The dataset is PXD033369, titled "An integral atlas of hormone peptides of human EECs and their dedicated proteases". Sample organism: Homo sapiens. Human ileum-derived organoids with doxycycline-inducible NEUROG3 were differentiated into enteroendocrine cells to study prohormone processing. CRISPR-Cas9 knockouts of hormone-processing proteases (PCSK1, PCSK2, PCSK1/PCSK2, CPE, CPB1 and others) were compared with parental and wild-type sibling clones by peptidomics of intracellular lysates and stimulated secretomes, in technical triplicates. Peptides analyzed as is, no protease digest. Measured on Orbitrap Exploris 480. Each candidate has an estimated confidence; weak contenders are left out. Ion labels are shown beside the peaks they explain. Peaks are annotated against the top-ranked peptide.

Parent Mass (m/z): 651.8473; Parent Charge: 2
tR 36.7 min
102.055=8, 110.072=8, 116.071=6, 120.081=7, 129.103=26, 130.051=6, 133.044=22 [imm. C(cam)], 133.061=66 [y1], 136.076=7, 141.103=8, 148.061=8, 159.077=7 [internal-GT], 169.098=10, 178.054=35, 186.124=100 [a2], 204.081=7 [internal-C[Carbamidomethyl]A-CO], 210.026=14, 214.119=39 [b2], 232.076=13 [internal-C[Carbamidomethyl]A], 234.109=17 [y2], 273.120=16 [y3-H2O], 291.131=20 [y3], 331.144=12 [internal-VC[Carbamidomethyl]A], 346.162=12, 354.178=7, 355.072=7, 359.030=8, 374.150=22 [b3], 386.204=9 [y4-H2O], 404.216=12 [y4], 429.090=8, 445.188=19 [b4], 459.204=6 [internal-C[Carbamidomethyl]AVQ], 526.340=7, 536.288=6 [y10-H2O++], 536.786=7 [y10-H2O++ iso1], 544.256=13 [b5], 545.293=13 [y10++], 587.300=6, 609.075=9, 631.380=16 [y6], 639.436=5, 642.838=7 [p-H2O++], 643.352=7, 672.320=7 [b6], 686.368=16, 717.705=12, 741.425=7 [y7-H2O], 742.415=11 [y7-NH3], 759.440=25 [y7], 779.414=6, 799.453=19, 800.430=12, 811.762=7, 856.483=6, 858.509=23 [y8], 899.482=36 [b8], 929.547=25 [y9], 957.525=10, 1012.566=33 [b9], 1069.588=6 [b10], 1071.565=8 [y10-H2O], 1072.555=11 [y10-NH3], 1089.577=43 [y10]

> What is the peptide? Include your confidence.
NVC[Carbamidomethyl]AVQKVIGTN
Reliability: firm